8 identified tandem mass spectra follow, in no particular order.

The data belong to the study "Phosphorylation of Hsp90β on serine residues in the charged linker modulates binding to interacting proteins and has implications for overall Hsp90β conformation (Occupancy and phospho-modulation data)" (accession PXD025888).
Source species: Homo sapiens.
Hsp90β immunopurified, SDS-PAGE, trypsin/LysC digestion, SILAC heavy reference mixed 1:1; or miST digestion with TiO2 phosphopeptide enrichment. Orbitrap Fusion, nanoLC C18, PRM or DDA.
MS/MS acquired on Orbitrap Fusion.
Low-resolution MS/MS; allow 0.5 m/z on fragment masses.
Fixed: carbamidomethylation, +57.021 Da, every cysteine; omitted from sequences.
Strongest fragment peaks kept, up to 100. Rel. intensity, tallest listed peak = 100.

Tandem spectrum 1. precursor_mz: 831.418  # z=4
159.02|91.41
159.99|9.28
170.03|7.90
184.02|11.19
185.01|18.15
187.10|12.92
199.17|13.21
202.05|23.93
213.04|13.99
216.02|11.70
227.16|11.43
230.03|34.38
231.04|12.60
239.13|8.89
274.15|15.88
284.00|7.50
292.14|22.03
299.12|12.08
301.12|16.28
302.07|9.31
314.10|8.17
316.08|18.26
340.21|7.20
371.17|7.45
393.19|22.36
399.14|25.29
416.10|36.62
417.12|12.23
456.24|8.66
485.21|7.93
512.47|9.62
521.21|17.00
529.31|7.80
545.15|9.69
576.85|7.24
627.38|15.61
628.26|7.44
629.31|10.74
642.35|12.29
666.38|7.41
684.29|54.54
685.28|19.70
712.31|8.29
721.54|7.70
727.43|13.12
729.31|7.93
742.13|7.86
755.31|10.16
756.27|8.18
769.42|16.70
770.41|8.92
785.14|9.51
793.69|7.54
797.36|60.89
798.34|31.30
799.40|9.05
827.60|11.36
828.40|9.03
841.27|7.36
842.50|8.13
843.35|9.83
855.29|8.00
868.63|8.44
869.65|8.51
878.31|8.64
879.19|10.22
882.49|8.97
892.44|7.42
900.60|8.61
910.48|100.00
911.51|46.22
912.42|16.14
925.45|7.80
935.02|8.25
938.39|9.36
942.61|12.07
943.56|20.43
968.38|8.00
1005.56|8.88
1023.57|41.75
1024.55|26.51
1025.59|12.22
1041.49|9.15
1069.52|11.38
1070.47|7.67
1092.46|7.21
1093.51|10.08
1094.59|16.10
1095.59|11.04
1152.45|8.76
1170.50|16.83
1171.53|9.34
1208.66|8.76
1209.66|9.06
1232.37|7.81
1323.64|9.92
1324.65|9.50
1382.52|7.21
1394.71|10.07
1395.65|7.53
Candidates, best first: {"NDWETTIENFHVVETLADNAIIIYQTHK[+8.0142]": "99%"}
Annotated peaks: 292.14: y2 | 393.19: y3 | 521.21: y4 | 684.29: y5 | 797.36: y6 | 910.48: y7 | 1023.57: y8 | 512.47: y8 2+ | 1094.59: y9 | 1208.66: y10 | 1323.64: y11 | 1394.71: y12 | 869.65: y15 2+ | 968.38: y17 2+ | 230.03: b2 | 416.10: b3 | 545.15: b4 | 274.15: y2-H2O | 666.38: y5-H2O | 892.44: y7-H2O | 1005.56: y8-H2O | 213.04: b2-NH3 | 729.31: b6-H2O | 843.35: b7-NH3 | 202.05: a2 | 399.14: y6 2+ or b3-NH3 | 159.02: immonium W | 417.12: b3 M+1 | 685.28: y5 M+1 | 798.34: y6 M+1 | 911.51: y7 M+1 | 1024.55: y8 M+1 | 1095.59: y9 M+1 | 1324.65: y11 M+1 | 1395.65: y12 M+1

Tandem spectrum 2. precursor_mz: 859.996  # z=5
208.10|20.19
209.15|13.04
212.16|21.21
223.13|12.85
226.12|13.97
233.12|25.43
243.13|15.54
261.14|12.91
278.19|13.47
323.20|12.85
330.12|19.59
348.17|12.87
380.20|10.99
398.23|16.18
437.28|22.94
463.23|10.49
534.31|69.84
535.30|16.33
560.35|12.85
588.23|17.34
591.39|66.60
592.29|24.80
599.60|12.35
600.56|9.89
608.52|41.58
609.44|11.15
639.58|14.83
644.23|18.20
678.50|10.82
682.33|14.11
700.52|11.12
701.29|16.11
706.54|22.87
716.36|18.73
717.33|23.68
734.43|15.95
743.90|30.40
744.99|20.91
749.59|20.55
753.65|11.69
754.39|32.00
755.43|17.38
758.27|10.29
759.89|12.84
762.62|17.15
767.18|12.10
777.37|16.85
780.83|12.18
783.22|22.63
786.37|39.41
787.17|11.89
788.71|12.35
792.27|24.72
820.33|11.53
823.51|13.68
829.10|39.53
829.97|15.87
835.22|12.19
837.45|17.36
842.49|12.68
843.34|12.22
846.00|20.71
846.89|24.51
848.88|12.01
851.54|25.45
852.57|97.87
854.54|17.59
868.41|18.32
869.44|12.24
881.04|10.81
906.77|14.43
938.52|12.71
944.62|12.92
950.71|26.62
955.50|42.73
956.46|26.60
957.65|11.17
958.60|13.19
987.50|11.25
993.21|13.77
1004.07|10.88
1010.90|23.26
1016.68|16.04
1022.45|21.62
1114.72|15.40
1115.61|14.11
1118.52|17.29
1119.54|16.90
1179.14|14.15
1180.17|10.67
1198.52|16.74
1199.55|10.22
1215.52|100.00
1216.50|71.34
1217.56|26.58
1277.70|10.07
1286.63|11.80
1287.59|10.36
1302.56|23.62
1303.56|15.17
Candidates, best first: {"QPHGGQQK[+8.0142]PSYGSGYQSHQGQQQSYNQSPYSNYGPPQGK[+8.0142]": "99%"}
Annotated peaks: 212.16: y2 | 437.28: y4 | 534.31: y5 | 591.39: y6 | 754.39: y7 | 868.41: y8 | 955.50: y9 | 1118.52: y10 | 1215.52: y11 | 608.52: y11 2+ | 1302.56: y12 | 226.12: b2 | 323.20: y3-NH3 | 208.10: b2-H2O | 588.23: b6-NH3 | 938.52: a9 or y9-NH3 | 1198.52: y11-NH3 or b11-H2O | 535.30: y5 M+1 | 592.29: y6 M+1 | 755.43: y7 M+1 | 956.46: y9 M+1 | 1303.56: y12 M+1

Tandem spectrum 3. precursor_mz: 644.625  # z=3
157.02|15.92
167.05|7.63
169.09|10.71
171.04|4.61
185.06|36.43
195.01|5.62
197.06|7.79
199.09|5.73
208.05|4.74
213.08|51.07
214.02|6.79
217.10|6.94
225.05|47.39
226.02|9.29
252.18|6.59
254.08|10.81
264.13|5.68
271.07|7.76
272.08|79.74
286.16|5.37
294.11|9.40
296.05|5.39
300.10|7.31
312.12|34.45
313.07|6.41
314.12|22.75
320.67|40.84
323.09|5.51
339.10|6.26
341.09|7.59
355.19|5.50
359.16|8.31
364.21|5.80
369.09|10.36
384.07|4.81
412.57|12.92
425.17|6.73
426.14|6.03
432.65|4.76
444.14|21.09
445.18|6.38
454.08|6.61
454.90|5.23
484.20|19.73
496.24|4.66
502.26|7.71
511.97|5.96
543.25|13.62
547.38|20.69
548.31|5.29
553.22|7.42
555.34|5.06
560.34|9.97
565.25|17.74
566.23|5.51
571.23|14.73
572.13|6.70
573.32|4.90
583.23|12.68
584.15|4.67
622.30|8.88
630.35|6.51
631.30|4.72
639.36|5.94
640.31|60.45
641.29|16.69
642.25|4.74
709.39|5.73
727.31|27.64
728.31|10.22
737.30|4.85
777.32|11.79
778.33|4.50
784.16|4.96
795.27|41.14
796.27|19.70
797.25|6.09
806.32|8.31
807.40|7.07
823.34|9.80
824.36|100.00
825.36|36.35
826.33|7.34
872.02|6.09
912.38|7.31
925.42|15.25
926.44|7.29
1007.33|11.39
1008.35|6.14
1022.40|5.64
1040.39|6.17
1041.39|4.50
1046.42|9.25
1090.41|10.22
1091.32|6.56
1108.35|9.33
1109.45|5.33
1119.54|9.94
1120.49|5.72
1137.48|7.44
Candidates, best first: {"SHSPSSPDPDTPSPVGDSR[+10.0083]": "99%"}
Annotated peaks: 185.06: y1 | 272.08: y2 | 444.14: y4 | 543.25: y5 | 640.31: y6 | 320.67: y6 2+ | 727.31: y7 | 824.36: y8 | 412.57: y8 2+ | 925.42: y9 | 1040.39: y10 | 1137.48: y11 | 225.05: b2 | 312.12: b3 | 157.02: b3 2+ | 496.24: b5 | 583.23: b6 | 795.27: b8 | 1007.33: b10 | 1108.35: b11 | 167.05: y1-H2O | 254.08: y2-H2O | 369.09: y3-H2O | 622.30: y6-H2O | 806.32: y8-H2O | 560.34: y11-H2O 2+ | 294.11: b3-H2O | 565.25: b6-H2O | 777.32: b8-H2O | 1090.41: b11-H2O | 197.06: a2 | 445.18: y4 M+1 | 566.23: b6-H2O M+1 | 584.15: b6 M+1 | 641.29: y6 M+1 | 728.31: y7 M+1 | 778.33: b8-H2O M+1 | 796.27: b8 M+1 | 825.36: y8 M+1 | 926.44: y9 M+1 | 1008.35: b10 M+1 | 1041.39: y10 M+1 | 1091.32: b11-H2O M+1 | 1109.45: b11 M+1

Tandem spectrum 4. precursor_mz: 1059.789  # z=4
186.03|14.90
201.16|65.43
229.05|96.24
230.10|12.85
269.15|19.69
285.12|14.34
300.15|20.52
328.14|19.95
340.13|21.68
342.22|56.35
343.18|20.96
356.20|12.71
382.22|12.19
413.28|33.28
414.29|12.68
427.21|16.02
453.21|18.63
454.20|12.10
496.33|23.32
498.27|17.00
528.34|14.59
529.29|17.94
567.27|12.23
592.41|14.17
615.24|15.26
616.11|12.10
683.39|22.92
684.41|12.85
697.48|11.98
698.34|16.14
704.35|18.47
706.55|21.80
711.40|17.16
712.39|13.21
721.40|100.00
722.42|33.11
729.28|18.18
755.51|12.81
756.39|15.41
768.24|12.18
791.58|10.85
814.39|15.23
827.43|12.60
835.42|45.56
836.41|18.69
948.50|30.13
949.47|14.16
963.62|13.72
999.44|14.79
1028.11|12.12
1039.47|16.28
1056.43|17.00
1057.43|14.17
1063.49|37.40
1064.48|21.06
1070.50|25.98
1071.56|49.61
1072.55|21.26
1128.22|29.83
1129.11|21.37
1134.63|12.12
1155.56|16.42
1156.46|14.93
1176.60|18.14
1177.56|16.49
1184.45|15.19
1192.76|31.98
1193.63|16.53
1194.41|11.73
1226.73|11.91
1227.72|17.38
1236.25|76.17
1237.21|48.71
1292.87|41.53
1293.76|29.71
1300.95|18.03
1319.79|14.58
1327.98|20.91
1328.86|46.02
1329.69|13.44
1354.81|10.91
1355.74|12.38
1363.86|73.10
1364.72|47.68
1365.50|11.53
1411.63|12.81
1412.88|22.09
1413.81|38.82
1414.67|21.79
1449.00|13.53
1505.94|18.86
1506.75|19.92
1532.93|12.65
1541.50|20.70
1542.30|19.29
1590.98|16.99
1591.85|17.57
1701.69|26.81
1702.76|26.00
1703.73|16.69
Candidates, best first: {"DLIADSNPMVVANAVAALSEISESHPNSNLLDLNPQNINK[+8.0142]": "99%"}
Annotated peaks: 269.15: y2 | 382.22: y3 | 496.33: y4 | 721.40: y6 | 835.42: y7 | 948.50: y8 | 1063.49: y9 | 1176.60: y10 | 963.62: y17 2+ | 1071.56: y19 2+ | 1128.22: y20 2+ | 1192.76: y21 2+ | 1236.25: y22 2+ | 1292.87: y23 2+ | 1363.86: y25 2+ | 1449.00: y27 2+ | 1505.94: y28 2+ | 1541.50: y29 2+ | 1590.98: y30 2+ | 229.05: b2 | 342.22: b3 | 413.28: b4 | 528.34: b5 | 615.24: b6 | 729.28: b7 | 1056.43: b10 | 1155.56: b11 | 1226.73: b12 | 1411.63: b14 | 704.35: y6-NH3 | 201.16: a2 | 1028.11: y18 2+ or y29 3+ | 414.29: b4 M+1 | 722.42: y6 M+1 | 836.41: y7 M+1 | 949.47: y8 M+1 | 1057.43: b10 M+1 | 1064.48: y9 M+1 | 1156.46: b11 M+1 | 1177.56: y10 M+1

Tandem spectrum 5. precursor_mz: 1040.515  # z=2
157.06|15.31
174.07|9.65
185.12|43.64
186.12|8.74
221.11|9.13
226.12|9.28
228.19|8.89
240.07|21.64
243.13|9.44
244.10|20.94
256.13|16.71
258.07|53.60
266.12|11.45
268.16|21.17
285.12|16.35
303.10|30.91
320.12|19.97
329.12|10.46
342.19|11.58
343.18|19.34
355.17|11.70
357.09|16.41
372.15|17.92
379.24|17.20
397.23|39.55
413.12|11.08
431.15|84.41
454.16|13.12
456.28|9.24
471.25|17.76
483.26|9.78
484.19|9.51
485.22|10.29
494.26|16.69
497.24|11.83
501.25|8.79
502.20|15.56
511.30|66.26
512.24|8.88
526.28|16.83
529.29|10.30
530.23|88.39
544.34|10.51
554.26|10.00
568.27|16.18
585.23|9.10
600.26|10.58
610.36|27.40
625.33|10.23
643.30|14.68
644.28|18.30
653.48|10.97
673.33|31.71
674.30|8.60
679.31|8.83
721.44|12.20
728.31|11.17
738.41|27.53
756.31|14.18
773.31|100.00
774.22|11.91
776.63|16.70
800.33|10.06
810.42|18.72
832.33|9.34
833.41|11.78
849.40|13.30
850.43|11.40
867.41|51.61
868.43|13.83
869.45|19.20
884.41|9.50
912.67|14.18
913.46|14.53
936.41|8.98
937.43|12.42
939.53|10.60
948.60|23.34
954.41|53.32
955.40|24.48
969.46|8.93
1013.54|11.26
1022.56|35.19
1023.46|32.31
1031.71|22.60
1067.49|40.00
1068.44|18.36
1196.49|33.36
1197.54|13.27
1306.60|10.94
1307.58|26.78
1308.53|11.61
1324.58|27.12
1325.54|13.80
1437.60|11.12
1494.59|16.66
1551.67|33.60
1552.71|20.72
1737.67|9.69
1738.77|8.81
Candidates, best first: {"LAASGEGGLQELSGHFENQK[+8.0142]": "99%"}
Annotated peaks: 397.23: y3 | 526.28: y4 | 673.33: y5 | 810.42: y6 | 867.41: y7 | 954.41: y8 | 1067.49: y9 | 1196.49: y10 | 1324.58: y11 | 1437.60: y12 | 1494.59: y13 | 1551.67: y14 | 776.63: y14 2+ | 1737.67: y16 | 869.45: y16 2+ | 948.60: y18 2+ | 185.12: b2 | 256.13: b3 | 343.18: b4 | 529.29: b6 | 643.30: b8 | 756.31: b9 | 884.41: b10 | 1013.54: b11 | 266.12: y2-NH3 | 379.24: y3-H2O | 849.40: y7-H2O | 936.41: y8-H2O | 937.43: y8-NH3 | 1306.60: y11-H2O | 1307.58: y11-NH3 | 511.30: b6-H2O | 568.27: b7-H2O | 625.33: b8-H2O | 738.41: b9-H2O | 157.06: a2 | 228.19: a3 | 372.15: a5 | 501.25: a6 | 728.31: a9 | 1031.71: parent-H2O 2+ | 512.24: b6-H2O M+1 | 674.30: y5 M+1 | 868.43: y7 M+1 | 955.40: y8 M+1 | 1068.44: y9 M+1 | 1197.54: y10 M+1 | 1308.53: y11-NH3 M+1 | 1325.54: y11 M+1 | 1552.71: y14 M+1 | 1738.77: y16 M+1

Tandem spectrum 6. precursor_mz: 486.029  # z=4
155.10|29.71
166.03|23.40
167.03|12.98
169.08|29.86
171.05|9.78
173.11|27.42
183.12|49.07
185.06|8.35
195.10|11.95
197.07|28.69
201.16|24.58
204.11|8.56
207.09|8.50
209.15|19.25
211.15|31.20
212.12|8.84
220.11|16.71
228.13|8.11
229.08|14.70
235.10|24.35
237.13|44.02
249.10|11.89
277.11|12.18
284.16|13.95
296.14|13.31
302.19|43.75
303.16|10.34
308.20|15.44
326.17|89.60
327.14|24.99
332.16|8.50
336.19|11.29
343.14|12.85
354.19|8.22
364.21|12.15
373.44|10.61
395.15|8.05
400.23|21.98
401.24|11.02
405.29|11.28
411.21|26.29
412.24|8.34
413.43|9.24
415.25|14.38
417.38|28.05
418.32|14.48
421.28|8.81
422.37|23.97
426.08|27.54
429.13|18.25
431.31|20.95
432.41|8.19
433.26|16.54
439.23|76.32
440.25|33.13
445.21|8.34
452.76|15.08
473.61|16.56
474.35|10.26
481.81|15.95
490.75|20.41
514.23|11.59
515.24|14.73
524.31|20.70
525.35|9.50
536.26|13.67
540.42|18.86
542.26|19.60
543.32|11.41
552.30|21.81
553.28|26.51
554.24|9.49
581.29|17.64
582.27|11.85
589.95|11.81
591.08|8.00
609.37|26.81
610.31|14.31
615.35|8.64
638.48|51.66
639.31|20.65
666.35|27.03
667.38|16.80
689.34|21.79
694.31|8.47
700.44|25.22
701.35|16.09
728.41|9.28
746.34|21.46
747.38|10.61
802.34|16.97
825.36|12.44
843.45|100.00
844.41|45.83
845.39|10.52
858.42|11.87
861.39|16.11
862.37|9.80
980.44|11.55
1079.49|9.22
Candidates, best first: {"LPLDINPVVHPHGHIFK[+8.0142]": "99%"}
Annotated peaks: 155.10: y1 | 302.19: y2 | 415.25: y3 | 609.37: y5 | 746.34: y6 | 843.45: y7 | 980.44: y8 | 490.75: y8 2+ | 1079.49: y9 | 540.42: y9 2+ | 638.48: y11 2+ | 211.15: b2 | 439.23: b4 | 666.35: b6 | 284.16: y2-H2O | 728.41: y6-H2O | 183.12: a2 | 552.30: y4 or b5 | 610.31: y5 M+1 | 747.38: y6 M+1 | 844.41: y7 M+1

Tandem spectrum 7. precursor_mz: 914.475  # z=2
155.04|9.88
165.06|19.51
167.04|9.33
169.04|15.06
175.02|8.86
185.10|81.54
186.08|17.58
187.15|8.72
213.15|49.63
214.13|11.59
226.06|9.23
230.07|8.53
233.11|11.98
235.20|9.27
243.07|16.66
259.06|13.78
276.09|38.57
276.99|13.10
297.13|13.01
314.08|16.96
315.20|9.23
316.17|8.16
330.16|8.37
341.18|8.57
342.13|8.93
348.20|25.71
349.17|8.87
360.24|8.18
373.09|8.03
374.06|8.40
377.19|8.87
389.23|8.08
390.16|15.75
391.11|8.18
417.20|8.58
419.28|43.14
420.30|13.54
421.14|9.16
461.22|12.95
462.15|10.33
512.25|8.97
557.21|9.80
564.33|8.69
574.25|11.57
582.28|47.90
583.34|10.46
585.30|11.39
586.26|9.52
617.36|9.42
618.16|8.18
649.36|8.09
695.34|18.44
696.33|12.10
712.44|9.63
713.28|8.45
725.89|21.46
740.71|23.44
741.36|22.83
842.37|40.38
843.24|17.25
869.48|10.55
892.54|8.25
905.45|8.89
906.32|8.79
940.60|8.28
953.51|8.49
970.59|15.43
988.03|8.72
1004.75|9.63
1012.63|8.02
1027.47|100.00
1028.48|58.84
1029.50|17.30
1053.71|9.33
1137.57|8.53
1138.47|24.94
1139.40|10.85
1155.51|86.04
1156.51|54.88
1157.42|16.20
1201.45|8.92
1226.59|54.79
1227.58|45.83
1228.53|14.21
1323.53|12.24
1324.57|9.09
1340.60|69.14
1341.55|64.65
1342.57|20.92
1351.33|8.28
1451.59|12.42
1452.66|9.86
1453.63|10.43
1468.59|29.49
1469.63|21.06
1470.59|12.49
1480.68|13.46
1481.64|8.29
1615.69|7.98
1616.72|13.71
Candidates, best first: {"VLFQNAQGQFLYAYR[+10.0083]": "99%"}
Annotated peaks: 348.20: y2 | 419.28: y3 | 582.28: y4 | 695.34: y5 | 842.37: y6 | 970.59: y7 | 1027.47: y8 | 1155.51: y9 | 1226.59: y10 | 1340.60: y11 | 1468.59: y12 | 1615.69: y13 | 213.15: b2 | 360.24: b3 | 1480.68: b13 | 167.04: y1-H2O | 330.16: y2-H2O | 564.33: y4-H2O | 342.13: b3-H2O | 585.30: b5-NH3 | 574.25: a5 | 185.10: y1 or a2 | 905.45: parent-H2O 2+ | 420.30: y3 M+1 | 583.34: y4 M+1 | 843.24: y6 M+1 | 1028.48: y8 M+1 | 1156.51: y9 M+1 | 1227.58: y10 M+1 | 1341.55: y11 M+1 | 1469.63: y12 M+1 | 1481.64: b13 M+1

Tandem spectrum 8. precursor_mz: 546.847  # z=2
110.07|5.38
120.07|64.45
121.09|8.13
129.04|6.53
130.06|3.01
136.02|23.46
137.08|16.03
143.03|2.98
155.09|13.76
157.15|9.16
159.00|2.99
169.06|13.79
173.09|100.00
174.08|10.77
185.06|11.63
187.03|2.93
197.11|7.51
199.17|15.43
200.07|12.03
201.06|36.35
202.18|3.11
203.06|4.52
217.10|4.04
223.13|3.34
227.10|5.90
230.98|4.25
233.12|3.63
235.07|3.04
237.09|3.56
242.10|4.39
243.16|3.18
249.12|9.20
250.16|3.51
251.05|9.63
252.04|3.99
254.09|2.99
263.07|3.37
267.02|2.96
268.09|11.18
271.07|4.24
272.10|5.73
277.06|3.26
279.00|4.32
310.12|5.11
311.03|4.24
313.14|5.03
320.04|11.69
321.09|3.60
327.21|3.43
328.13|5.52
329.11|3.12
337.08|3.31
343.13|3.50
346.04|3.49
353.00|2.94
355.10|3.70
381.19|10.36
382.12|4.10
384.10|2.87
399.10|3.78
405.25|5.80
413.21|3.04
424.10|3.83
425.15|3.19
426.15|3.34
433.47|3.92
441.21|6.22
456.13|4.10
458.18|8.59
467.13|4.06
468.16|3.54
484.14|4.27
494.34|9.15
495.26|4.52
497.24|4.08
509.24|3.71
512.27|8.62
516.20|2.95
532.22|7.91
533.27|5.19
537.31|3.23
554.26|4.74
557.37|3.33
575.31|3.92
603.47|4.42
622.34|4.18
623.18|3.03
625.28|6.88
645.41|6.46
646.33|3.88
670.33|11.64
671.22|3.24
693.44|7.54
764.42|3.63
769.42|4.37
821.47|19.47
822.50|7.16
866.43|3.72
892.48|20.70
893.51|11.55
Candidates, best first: {"SLAGAAQILLK[+8.0142]": "99%"}
Annotated peaks: 155.09: y1 | 268.09: y2 | 381.19: y3 | 494.34: y4 | 622.34: y5 | 693.44: y6 | 764.42: y7 | 821.47: y8 | 892.48: y9 | 201.06: b2 | 272.10: b3 | 251.05: y2-NH3 | 254.09: b3-H2O | 173.09: a2 | 822.50: y8 M+1 | 893.51: y9 M+1